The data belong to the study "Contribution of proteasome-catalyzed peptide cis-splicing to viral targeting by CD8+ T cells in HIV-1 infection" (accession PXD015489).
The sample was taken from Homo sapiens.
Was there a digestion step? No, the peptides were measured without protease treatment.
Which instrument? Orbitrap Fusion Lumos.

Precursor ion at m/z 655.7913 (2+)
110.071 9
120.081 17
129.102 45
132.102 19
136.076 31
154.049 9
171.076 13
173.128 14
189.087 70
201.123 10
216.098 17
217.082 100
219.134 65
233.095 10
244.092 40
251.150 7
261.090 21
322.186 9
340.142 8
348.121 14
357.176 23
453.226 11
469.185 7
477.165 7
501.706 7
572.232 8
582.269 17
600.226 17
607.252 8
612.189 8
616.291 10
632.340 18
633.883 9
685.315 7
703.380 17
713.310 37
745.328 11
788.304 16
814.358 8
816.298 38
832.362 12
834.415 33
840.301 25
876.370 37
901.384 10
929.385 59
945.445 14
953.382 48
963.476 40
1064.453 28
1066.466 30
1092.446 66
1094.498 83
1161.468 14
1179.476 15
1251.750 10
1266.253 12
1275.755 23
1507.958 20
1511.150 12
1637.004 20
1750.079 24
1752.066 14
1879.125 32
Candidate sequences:
  SEMEMAHLYSL (99%)
PTMs: none | Mass error: -0.2 ppm | Matched intensity: 54% | Backbone bonds with an ion: 9 of 10 | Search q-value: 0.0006 | Protein: Mitochondrial import receptor subunit TOM70 (TOMM70, O94826) | Species: Homo sapiens | Order not fixed by the main ion series: S1-E2
Interpreted peaks: y1 (132.102); y2 (219.134); y5 (632.340); y6 (703.380); y7 (834.415); y9 (1094.498); b2 (217.082); b3 (348.121); b4 (477.165); b7 (816.298); b8 (929.385); b9 (1092.446); b10 (1179.476); y2-H2O (201.123); y8-H2O (945.445); b10-H2O (1161.468); a2 (189.087); a7 (788.304); a8 (901.384); a9 (1064.453); int EM-CO (233.095); int HL (251.150); int EM (261.090); int AHL (322.186); int MAH (340.142); int MAHL (453.226); int EMAH (469.185); H immonium (110.071); Y immonium (136.076)